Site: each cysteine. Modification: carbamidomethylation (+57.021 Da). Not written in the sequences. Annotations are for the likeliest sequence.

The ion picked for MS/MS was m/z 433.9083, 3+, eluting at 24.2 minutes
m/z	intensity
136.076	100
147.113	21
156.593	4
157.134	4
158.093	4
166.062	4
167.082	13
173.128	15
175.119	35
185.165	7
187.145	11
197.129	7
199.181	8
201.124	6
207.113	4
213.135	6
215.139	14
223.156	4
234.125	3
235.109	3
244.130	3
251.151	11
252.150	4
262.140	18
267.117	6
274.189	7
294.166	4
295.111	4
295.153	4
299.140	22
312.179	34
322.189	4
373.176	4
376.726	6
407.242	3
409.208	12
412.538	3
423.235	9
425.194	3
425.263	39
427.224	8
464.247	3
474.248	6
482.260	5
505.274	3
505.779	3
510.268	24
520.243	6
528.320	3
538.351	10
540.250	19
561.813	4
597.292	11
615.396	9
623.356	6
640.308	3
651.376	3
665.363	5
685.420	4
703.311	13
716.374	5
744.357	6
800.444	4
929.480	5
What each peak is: 156.593 y2++; 158.093 y1-NH3; 175.119 y1; 213.135 y3++; 215.139 a2; 294.166 y2-H2O; 295.153 y2-NH3; 312.179 y2; 373.176 b6-NH3++; 425.263 y3; 482.260 b4-H2O; 520.243 int. KEDF; 538.351 y4; 597.292 b5-H2O; 685.420 y5; 744.357 b6-H2O; 800.444 y6; 929.480 y7
Proposed peptide: EIKEDFLIHR, 99%
Molecular formula: C59H94N16O17
Calculated monoisotopic mass: 1298.6983 Da
Explained intensity: 31%

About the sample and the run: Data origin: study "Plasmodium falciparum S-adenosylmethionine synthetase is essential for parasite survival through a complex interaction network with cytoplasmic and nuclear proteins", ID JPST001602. Protease used: trypsin. Fragmentation was done with HCD.